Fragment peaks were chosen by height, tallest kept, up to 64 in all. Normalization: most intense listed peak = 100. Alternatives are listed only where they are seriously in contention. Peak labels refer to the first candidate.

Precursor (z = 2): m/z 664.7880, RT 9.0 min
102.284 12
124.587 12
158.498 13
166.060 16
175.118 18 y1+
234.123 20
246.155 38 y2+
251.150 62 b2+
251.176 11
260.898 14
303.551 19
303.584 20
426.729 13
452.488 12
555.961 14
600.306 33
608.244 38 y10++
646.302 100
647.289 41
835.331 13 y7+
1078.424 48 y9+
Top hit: LHNEEESEDAR [0.99]
Chemical formula: C52H81N17O24
Calculated mass: 1327.5640 Da
Error: -1.9 ppm
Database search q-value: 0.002
Protein's organism: Bos taurus
Residues the ladder does not order: N3-E4, E5-D9

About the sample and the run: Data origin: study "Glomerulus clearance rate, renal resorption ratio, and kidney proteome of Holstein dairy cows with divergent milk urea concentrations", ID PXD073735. The analysed material came from Bos taurus. Sample details: strain: German Holstein; material: kidney cortex and medulla; medium: total mixed ration, 15% crude protein. Protein digestion was performed with trypsin. Measured on Q Exactive HF.